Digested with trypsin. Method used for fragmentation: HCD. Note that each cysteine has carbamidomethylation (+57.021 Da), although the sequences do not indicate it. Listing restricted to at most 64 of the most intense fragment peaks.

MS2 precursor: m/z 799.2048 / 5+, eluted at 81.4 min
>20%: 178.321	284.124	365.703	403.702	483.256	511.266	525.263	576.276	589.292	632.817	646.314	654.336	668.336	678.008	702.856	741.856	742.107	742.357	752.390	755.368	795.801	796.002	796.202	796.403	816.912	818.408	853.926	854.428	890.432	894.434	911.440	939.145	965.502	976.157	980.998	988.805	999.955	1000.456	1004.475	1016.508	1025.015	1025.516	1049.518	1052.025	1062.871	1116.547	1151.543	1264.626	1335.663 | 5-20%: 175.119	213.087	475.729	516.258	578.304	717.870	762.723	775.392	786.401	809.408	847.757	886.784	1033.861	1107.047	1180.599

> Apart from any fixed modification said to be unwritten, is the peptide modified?
No, there is none to report.

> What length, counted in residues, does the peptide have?
Residue count: 38.

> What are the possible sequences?
HTKPNPMSGVQGGIVEKEAPLDASNVAIFNGETNKADR (99%)

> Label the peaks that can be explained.
mz,ion
1016.51,y(19)++
1151.54,y(10)
668.34,y(12)++
1335.66,y(12)
1004.48,y(9)
939.15,y(27)+++
1062.87,y(31)+++
1264.63,y(11)
890.43,y(8)
403.70,b(7)++
702.86,b(14)++
1052.03,y(20)++
589.29,b(11)++
525.26,b(10)++
911.44,y(17)++
1116.55,y(21)++
854.43,y(16)++ iso1
576.28,y(10)++
981.00,b(19)++
632.82,y(11)++
796.20,p-NH3^5 iso2
796.00,p-NH3^5 iso1
796.40,p-NH3^5 iso3
795.80,p-NH3^5
853.93,y(16)++
678.01,y(19)+++
646.31,b(13)++
1049.52,b(10)
654.34,b(19)+++
752.39,b(15)++
818.41,y(15)++
816.91,b(16)++
578.30,b(5)
717.87,y(13)++
809.41,y(15)-H2O++
475.73,b(9)++
175.12,y(1)
516.26,b(10)-H2O++
786.40,b(23)+++
1180.60,y(22)++
762.72,b(22)+++
1033.86,y(30)+++

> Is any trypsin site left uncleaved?
No cut occurred after K17 and K35, so the count is 2.

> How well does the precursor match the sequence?
Error in ppm: +0.5 (calculated m/z 799.2044).